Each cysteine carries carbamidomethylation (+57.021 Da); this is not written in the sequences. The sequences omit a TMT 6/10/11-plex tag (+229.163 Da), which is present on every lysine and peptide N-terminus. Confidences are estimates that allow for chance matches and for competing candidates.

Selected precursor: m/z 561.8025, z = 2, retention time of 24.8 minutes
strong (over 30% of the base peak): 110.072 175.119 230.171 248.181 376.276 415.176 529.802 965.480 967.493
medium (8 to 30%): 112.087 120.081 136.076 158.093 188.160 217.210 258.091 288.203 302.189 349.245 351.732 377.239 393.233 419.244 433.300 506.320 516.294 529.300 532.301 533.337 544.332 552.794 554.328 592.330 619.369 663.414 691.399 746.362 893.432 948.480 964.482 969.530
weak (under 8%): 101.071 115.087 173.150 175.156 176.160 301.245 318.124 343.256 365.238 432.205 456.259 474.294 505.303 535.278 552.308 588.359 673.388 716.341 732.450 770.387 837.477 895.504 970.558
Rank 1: FGASVPCR (very high)
Calculated monoisotopic mass: 1121.5855 Da; Precursor mass error: +4.4 ppm; Intensity explained: 34%; Bond coverage: 5 of 7; Order not shown by the fragments: G2-A3, P6-C7
Explained peaks:
mz,ion
175.119,y1
432.205,y3
746.362,y7
377.239,b1
505.303,b3
592.330,b4
691.399,b5
948.480,b7
158.093,y1-NH3
318.124,y2-NH3
415.176,y3-NH3
673.388,b5-H2O
349.245,a1
552.794,parent-H2O(2+)
112.087,imm. R-NH3
120.081,imm. F
230.171,whole tag

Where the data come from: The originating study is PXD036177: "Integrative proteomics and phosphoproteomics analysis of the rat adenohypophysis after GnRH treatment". Species sampled: Rattus norvegicus. Conditions of this sample: material: adenohypophysis; multiplexed conditions: negative control and GnRH (gonadorelin) treated. Proteolysis was carried out with trypsin. Instrument and fragmentation method: Q Exactive HF, HCD.